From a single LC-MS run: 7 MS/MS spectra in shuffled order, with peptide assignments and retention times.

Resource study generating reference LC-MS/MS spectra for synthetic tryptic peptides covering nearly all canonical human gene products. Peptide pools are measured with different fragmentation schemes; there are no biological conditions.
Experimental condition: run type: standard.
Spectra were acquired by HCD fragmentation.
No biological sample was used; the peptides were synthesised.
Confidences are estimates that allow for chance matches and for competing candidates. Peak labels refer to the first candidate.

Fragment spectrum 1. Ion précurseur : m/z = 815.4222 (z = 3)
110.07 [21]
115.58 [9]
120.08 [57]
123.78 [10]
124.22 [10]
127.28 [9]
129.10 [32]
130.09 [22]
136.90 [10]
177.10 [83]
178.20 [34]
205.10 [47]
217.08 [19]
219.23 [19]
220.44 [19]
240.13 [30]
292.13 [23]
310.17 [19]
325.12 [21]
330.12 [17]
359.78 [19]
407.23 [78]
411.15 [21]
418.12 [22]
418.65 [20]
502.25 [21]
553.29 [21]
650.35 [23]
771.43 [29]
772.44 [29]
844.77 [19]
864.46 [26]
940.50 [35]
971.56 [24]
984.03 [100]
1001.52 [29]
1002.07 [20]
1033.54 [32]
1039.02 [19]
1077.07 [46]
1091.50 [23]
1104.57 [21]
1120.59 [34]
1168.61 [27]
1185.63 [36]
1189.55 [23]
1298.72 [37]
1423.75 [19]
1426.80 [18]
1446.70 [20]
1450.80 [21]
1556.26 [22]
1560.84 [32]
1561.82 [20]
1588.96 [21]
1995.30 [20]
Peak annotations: 984.03 (y17^2), 177.10 (a2), 407.23 (y3), 120.08 (imm. F), 205.10 (b2), 1077.07 (y19^2), 1185.63 (y10), 940.50 (y16^2), 1120.59 (y20^2), 129.10 (y1-H2O), 1033.54 (y18^2), 1001.52 (y8), 1168.61 (y10-NH3), 864.46 (y7), 292.13 (b3), 130.09 (y1-NH3), 1450.80 (y12), 110.07 (imm. H), 310.17 (y2)
Call: GFSSVSTLNTHKAIHAEEKPYK (99%)
Retention time: 23.9 min

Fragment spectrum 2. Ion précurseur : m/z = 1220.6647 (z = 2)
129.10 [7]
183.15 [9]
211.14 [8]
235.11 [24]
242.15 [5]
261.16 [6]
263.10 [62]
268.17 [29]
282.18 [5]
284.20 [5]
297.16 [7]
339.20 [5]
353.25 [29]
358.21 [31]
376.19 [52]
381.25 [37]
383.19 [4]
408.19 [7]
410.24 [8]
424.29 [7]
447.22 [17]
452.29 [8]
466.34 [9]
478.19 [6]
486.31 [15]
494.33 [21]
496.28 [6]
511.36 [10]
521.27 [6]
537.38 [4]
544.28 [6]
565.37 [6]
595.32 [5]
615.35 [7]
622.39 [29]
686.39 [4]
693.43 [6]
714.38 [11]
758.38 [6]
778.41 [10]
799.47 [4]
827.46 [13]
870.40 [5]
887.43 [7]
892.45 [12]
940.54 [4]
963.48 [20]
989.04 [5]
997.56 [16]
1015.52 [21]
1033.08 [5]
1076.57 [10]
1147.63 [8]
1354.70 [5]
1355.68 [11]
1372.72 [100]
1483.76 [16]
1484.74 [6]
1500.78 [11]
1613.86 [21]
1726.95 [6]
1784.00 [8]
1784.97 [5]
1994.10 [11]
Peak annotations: 1372.72 (y12), 263.10 (b2), 376.19 (b3), 381.25 (PLGI internal), 358.21 (y3), 622.39 (PLGILQ internal), 268.17 (PLG internal), 235.11 (a2), 1613.86 (y14), 494.33 (PLGIL internal), 963.48 (y8), 447.22 (b4), 997.56 (y18^2), 1483.76 (y13-NH3), 486.31 (y4), 827.46 (b8), 892.45 (y7), 1355.68 (y12-NH3), 1994.10 (y18), 714.38 (b7), 1500.78 (y13), 1076.57 (y9), 778.41 (y6), 183.15 (PL-CO internal), 410.24 (PQAI internal), 211.14 (PL internal), 1147.63 (y10), 452.29 (ILQP internal), 1784.00 (y16), 297.16 (PQA internal), 129.10 (y1-H2O), 615.35 (y5), 544.28 (b5), 478.19 (ANYE internal), 261.16 (y2), 1726.95 (y15), 1033.08 (y19^2), 1354.70 (y12-H2O), 284.20 (LGI internal), 339.20 (LQP internal), 282.18 (LAP internal), 989.04 (y18-NH3^2), 595.32 (PQAIAN internal), 242.15 (LQ internal), 686.39 (a7), 799.47 (a8), 940.54 (b9)
Call: DFLAPLGILQPQAIANYEKPNK (99%)
Retention time: 55.6 min

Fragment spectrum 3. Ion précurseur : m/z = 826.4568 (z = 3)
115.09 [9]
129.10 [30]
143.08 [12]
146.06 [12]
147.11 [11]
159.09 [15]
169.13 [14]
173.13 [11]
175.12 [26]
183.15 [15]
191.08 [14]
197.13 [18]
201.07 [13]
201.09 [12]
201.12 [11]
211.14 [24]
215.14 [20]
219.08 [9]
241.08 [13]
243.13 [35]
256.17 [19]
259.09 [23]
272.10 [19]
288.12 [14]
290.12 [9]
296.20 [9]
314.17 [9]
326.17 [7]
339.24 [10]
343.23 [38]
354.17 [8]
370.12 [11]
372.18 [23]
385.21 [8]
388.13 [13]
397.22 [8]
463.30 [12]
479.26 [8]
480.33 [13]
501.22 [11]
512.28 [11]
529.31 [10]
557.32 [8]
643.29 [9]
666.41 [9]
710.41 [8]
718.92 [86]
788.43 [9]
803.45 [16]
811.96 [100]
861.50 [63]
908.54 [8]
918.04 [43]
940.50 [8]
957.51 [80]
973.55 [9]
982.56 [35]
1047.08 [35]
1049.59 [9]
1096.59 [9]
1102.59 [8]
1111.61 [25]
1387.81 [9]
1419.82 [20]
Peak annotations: 811.96 (y14^2), 718.92 (y13^2), 957.51 (y9), 861.50 (y15^2), 918.04 (y16^2), 982.56 (y17^2), 243.13 (LE internal), 1047.08 (y18^2), 175.12 (y1), 1111.61 (y19^2), 211.14 (PL internal), 259.09 (EE internal), 372.18 (LEE internal), 1419.82 (y13-NH3), 215.14 (LE-CO internal), 256.17 (b3), 803.45 (y14-NH3^2), 159.09 (imm. W), 183.15 (PL-CO internal), 480.33 (PLLR internal), 388.13 (EEE internal), 241.08 (EE-H2O internal), 143.08 (b2), 370.12 (EEE-H2O internal), 201.12 (SL internal), 173.13 (SL-CO internal), 501.22 (LEEE internal), 512.28 (y5-NH3), 529.31 (y5), 973.55 (y17-H2O^2), 1096.59 (y10-NH3), 115.09 (a2), 643.29 (b6), 314.17 (ALE internal), 710.41 (y13-NH3^2), 354.17 (LEE-H2O internal), 557.32 (y10^2), 1102.59 (y19-H2O^2), 385.21 (b4), 940.50 (y9-NH3), 479.26 (y9^2)
Call: AALEEELVWPLLRPPAYPGSLR (99%)
Retention time: 57.6 min

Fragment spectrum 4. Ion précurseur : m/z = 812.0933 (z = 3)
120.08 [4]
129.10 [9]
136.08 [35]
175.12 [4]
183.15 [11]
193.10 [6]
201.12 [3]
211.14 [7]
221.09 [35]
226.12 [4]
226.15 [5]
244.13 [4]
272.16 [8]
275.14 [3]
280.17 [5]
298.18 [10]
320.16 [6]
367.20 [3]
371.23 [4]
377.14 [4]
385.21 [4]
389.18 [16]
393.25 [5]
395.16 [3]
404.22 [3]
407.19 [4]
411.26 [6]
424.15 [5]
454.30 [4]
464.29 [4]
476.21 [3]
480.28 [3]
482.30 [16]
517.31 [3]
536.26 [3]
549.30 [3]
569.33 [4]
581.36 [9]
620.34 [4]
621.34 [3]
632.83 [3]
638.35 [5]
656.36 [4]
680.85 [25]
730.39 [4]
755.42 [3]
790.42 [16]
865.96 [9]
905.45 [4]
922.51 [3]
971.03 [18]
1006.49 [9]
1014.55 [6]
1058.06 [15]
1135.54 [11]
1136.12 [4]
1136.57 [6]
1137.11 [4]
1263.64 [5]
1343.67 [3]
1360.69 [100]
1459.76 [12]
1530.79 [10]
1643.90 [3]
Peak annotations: 1360.69 (y11), 221.09 (b2), 136.08 (imm. Y), 680.85 (y11^2), 971.03 (y17^2), 389.18 (b4-H2O), 482.30 (PISLA internal), 790.42 (y6), 1058.06 (y19^2), 1459.76 (y12), 1135.54 (y9), 183.15 (PI-CO internal), 298.18 (SPI internal), 1530.79 (y13), 581.36 (PISLAV internal), 865.96 (y15^2), 1006.49 (y8), 272.16 (SLA internal), 211.14 (PI internal), 1014.55 (y18^2), 193.10 (a2), 320.16 (b3), 411.26 (PISL internal), 280.17 (SPI-H2O internal), 1263.64 (y10), 226.15 (PK internal), 1136.12 (y21^2), 730.39 (y12^2), 905.45 (y7), 175.12 (y1), 371.23 (SLAV internal), 385.21 (SSPI internal), 244.13 (GVS internal), 226.12 (GVS-H2O internal), 407.19 (b4), 517.31 (y4), 201.12 (IS internal), 404.22 (y3), 1343.67 (y11-NH3), 476.21 (b5-H2O), 1643.90 (y14), 922.51 (y16^2)
Call: YGVSSPISLAVPKETDC(cam)LLTQR (99%)
Retention time: 46.1 min

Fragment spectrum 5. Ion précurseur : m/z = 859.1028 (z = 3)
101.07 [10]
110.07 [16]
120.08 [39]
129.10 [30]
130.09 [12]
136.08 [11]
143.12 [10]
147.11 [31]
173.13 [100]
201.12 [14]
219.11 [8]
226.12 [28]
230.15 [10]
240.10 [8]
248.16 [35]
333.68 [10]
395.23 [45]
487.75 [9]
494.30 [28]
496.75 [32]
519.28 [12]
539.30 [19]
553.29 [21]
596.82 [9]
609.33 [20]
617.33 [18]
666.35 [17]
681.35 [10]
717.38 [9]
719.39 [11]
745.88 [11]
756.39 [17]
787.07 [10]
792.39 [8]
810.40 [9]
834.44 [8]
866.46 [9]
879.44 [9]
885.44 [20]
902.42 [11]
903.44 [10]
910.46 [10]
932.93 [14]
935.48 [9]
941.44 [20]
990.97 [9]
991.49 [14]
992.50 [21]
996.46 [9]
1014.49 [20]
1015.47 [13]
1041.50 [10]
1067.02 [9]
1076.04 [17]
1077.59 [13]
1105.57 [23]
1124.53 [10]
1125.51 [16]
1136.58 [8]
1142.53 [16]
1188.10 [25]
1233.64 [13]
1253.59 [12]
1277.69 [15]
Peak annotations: 173.13 (a2), 395.23 (y3), 120.08 (imm. F), 248.16 (y2), 147.11 (y1), 129.10 (y1-H2O), 226.12 (PQ internal), 494.30 (y4), 1188.10 (y20^2), 1014.49 (y8), 885.44 (y7), 609.33 (y5), 756.39 (y6), 666.35 (PQHRF internal), 1125.51 (y9-NH3), 110.07 (imm. H), 1142.53 (y9), 201.12 (b2), 1253.59 (y10-NH3), 519.28 (PQHR internal), 130.09 (y1-NH3), 719.39 (b6), 230.15 (y2-H2O), 101.07 (imm. Q), 910.46 (b16^2), 1124.53 (y9-H2O), 1041.50 (b18^2), 717.38 (b13^2), 866.46 (b7), 596.82 (b11^2), 996.46 (y8-H2O), 1067.02 (y18-NH3^2)
Call: SLPQHRFPATGLQQEEFDVFTK (99%)
Retention time: 40.9 min

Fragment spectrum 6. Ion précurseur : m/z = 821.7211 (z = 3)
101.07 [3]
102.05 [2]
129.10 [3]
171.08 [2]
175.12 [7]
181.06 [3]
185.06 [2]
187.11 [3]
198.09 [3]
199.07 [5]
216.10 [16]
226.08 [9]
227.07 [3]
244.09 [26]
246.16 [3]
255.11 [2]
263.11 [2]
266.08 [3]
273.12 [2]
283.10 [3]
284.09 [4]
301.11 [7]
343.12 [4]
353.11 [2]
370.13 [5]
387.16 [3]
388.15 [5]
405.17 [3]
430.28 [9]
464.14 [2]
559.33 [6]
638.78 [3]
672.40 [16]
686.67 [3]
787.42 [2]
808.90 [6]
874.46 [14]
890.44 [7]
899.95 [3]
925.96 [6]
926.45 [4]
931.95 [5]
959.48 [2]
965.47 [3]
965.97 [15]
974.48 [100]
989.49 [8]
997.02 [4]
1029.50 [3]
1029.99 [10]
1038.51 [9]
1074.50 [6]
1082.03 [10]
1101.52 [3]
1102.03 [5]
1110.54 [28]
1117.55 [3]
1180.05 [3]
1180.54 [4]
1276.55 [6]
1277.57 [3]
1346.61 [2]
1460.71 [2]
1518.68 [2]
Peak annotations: 974.48 (y17^2), 1110.54 (y20^2), 244.09 (b2), 216.10 (a2), 672.40 (y6), 965.97 (y17-NH3^2), 874.46 (y8), 1029.99 (y18-NH3^2), 1082.03 (y19^2), 430.28 (y4), 226.08 (b2-H2O), 1038.51 (y18^2), 989.49 (y9), 175.12 (y1), 301.11 (b3), 890.44 (y15^2), 808.90 (y14^2), 925.96 (y16^2), 388.15 (b4), 1102.03 (y20-NH3^2), 370.13 (b4-H2O), 284.09 (b3-NH3), 965.47 (y17-H2O^2), 1029.50 (y18-H2O^2), 1101.52 (y20-H2O^2), 246.16 (y2), 227.07 (b2-NH3), 283.10 (b3-H2O), 1117.55 (y10), 101.07 (imm. Q), 273.12 (a3), 1346.61 (b12), 102.05 (imm. E), 1460.71 (y13)
Call: NEGSQPAYRTNQQDSDIEALAR (99%)
Retention time: 30.6 min

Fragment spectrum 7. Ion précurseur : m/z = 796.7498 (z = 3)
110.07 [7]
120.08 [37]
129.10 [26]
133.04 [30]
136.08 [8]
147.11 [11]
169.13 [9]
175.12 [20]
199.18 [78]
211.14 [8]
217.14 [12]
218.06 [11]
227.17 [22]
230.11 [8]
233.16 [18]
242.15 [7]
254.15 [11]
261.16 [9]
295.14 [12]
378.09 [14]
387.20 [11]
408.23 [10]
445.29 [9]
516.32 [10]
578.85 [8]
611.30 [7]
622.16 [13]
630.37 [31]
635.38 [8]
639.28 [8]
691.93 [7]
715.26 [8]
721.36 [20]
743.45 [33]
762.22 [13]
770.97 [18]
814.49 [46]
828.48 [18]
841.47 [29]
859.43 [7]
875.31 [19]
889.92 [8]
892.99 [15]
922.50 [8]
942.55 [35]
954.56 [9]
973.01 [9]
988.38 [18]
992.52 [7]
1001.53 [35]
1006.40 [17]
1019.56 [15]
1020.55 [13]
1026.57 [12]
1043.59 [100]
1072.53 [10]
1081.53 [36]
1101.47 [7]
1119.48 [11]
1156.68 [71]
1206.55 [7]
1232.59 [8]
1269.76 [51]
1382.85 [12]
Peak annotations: 1043.59 (y10), 199.18 (a2), 1156.68 (y11), 1269.76 (y12), 814.49 (y8), 1081.53 (y20^2), 942.55 (y9), 1001.53 (y19^2), 743.45 (y7), 630.37 (y6), 133.04 (imm. C(cam)), 227.17 (b2), 721.36 (y20^3), 175.12 (y1), 828.48 (y16^2), 770.97 (y15^2), 988.38 (b9-H2O), 1006.40 (b9), 892.99 (y17^2), 378.09 (C(cam)GC(cam) internal), 1026.57 (y10-NH3), 1382.85 (y13), 1119.48 (b10), 387.20 (b3), 218.06 (C(cam)G internal), 516.32 (y5), 1072.53 (y20-H2O^2), 973.01 (y18^2), 445.29 (y4), 635.38 (y12^2), 578.85 (y11^2), 230.11 (TQ internal), 691.93 (y13^2), 992.52 (y19-H2O^2), 1101.47 (b10-H2O)
Call: LIC(cam)GC(cam)EDGTIIITQALNAAKAR (99%)
Retention time: 50.0 min